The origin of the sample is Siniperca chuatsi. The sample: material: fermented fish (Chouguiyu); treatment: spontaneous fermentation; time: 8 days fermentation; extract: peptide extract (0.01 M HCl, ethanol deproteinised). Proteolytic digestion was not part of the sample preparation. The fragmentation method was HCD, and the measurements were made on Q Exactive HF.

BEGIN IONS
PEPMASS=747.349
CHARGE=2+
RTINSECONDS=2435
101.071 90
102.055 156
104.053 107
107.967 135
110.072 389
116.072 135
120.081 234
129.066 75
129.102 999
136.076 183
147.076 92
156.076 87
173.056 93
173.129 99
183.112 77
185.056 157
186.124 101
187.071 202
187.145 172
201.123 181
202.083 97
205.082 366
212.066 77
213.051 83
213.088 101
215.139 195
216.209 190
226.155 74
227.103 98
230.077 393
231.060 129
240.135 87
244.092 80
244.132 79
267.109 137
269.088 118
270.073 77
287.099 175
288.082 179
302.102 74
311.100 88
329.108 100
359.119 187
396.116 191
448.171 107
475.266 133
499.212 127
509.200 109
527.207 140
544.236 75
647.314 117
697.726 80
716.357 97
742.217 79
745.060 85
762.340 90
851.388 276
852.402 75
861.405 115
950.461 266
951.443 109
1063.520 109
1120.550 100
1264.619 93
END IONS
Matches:
  DNGSGLVKAGFAGDDA	highly likely, 90%
Formula: C62H96N18O25; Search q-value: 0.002; Precursor neutral mass: 1492.683 Da; Residues whose order the peaks leave open: D1-N2, S4-L6, K8-F11, A12-D14, D15-A16
Peak assignments: 230.08 is b2 | 205.08 is y2 | 851.39 is y9 | 950.46 is y10 | 120.08 is Imm-F | 187.07 is y2-H2O | 359.12 is y4-H2O | 288.08 is int. GDD | 287.10 is b3 | 527.21 is b6-NH3 | 269.09 is b3-H2O | 448.17 is y5 | 202.08 is a2 | 1264.62 is y14 | 213.05 is b2-NH3 | 244.09 is int. AGD | 212.07 is b2-H2O | 270.07 is b3-NH3 | 544.24 is b6 | 302.10 is y3-H2O